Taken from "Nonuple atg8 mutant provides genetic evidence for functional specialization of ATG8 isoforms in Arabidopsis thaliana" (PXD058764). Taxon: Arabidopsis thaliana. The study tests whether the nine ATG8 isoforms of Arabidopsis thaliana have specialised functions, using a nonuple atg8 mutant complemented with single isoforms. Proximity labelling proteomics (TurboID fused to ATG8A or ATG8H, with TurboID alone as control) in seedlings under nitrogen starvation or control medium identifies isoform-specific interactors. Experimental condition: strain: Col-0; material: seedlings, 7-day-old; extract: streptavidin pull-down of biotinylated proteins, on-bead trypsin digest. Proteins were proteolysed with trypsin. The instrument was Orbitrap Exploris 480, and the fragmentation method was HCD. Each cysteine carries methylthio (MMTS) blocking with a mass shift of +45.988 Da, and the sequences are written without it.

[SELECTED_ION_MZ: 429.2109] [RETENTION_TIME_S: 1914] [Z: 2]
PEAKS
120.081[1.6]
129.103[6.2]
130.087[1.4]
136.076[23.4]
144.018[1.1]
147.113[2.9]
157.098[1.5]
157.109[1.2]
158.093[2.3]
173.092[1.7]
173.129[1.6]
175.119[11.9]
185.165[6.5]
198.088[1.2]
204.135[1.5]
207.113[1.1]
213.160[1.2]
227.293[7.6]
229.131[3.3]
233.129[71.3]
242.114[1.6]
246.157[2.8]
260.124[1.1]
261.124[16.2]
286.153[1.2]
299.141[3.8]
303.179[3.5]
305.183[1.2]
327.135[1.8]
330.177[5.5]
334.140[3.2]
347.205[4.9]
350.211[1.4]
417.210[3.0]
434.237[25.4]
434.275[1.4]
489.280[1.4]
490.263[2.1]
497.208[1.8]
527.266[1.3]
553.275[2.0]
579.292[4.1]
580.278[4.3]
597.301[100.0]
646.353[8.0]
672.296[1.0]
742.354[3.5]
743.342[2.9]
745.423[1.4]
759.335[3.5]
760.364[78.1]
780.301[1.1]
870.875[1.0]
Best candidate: PYYSTAR (confidence 0.99)
Chemical formula: C39H56N10O12
Monoisotopic mass: 856.4079 Da
Precursor error: -0.8 ppm
Observed mass: 856.407 Da
Fragment ions: 136.08 Y immonium | 157.11 y1-H2O | 158.09 y1-NH3 | 173.09 TA internal | 175.12 y1 | 229.13 y2-NH3 | 233.13 a2 | 242.11 STA-H2O internal | 246.16 y2 | 260.12 STA internal | 261.12 b2 | 299.14 YY-CO internal | 327.14 YY internal | 330.18 y3-NH3 | 347.21 y3 | 417.21 y4-NH3 | 434.24 y4 | 579.29 y5-H2O | 580.28 y5-NH3 | 597.30 y5 | 742.35 y6-H2O | 743.34 y6-NH3 | 760.36 y6